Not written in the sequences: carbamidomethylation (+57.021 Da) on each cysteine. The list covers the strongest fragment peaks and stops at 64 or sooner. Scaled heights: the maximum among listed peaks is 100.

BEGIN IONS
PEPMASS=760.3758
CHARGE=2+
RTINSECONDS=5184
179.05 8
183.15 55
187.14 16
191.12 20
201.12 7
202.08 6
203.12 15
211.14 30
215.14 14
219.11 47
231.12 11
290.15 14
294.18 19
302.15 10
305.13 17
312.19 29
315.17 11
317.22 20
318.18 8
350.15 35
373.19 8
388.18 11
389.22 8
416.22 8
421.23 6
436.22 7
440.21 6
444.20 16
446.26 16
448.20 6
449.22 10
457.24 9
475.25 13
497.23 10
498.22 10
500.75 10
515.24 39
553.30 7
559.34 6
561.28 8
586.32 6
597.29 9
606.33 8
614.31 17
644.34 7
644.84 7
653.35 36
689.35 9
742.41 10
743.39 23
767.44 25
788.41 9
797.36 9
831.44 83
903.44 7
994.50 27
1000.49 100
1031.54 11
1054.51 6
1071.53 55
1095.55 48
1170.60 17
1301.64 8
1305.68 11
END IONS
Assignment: FAMVAPDVQIEDGK
Est. probability: 98%
Alternative assignments: none in contention
Bond coverage: 9 of 13 | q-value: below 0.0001 | Precursor neutral mass: 1518.737 Da | Order not fixed by the main ion series: F1-A2, E11-K14
Peak labels: y9 = 1000.49 | y10 = 1071.53 | b2 = 219.11 | b3 = 350.15 | a2 = 191.12 | y11 = 1170.60 | AMV internal = 302.15 | y9(2+) = 500.75 | b4 = 449.22 | y6 = 689.35 | y7 = 788.41 | y5 = 561.28 | AMVA internal = 373.19 | y12 = 1301.64 | PDVQI internal = 553.30 | y8 = 903.44 | PDVQ internal = 440.21 | a4 = 421.23 | y4 = 448.20 | y10-NH3 = 1054.51

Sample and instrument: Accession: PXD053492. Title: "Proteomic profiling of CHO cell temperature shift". The sample analysed here came from Cricetulus griseus. Experimental condition: strain: CHO-K1 (monoclonal antibody producing); material: cells; medium: SFM-II; treatment: 37 °C (no shift). Enzyme: trypsin. Data were collected with HCD fragmentation on Orbitrap Eclipse.